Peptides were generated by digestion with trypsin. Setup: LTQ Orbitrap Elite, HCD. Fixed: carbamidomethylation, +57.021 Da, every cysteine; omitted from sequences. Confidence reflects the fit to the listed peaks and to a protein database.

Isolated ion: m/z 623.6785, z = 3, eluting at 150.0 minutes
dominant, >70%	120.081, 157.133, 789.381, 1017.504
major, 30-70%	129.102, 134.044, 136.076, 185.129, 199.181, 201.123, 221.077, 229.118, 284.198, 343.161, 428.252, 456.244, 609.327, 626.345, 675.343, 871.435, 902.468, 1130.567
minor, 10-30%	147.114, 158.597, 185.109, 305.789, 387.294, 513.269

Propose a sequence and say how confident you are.
LDNLVAILDINRLGQSD
Certainty: fairly confident

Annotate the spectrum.
134.044 y1
221.077 y2
675.343 y6
789.381 y7
902.468 y8
1017.504 y9
1130.567 y10
229.118 b2
343.161 b3
456.244 b4
626.345 b6
609.327 b6-NH3
201.123 a2
428.252 a4
157.133 int. AI-CO
185.129 int. AI
284.198 int. LVA

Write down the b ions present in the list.
b2, b3, b4 and b6.